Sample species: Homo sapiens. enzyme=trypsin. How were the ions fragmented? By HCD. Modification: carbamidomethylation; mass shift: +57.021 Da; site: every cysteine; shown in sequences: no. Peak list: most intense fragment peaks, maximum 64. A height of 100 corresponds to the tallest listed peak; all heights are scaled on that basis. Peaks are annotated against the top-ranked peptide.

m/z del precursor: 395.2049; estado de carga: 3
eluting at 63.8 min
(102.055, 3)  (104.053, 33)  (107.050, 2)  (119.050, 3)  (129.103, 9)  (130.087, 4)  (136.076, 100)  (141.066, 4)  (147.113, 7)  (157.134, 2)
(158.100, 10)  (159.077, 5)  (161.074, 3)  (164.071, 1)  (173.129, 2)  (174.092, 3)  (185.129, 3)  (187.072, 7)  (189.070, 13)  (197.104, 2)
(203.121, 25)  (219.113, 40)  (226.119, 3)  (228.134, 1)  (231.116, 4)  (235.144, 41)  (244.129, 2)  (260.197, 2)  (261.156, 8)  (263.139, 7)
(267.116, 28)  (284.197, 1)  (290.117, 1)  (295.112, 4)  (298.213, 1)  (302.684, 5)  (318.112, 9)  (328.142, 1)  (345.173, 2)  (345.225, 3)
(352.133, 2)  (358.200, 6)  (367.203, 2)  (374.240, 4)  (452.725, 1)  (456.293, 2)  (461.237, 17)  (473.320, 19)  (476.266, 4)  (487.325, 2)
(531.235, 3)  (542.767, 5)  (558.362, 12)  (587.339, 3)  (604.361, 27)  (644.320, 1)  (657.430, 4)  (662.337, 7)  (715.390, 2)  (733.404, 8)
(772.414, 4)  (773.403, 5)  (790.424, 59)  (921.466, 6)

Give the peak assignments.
{"147.113": "y1 +K", "260.197": "y2 +L", "473.320": "y4 +GR", "604.361": "y5 +M", "302.684": "y5^2", "733.404": "y6 +E", "367.203": "y6^2", "790.424": "y7 +G", "921.466": "y8 +M", "461.237": "y8^2", "542.767": "y9^2 +Y", "263.139": "b2 +VY", "129.103": "y1-H2O", "130.087": "y1-NH3", "456.293": "y4-NH3", "587.339": "y5-NH3", "715.390": "y6-H2O", "358.200": "y6-H2O^2", "772.414": "y7-H2O", "773.403": "y7-NH3", "452.725": "y8-NH3^2", "235.144": "a2", "159.077": "internal GE-CO", "161.074": "internal MG-CO", "187.072": "internal GE", "189.070": "internal MG", "267.116": "internal YM-CO", "295.112": "internal YM", "318.112": "internal MGE", "345.173": "internal MGR", "352.133": "internal YMG", "102.055": "imm. E", "104.053": "imm. M", "136.076": "imm. Y"}

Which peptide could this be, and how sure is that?
#1 VYMGEMGRLK (0.99)

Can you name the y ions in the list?
y1, y2, y4, y5, y6, y7, y8 and y9.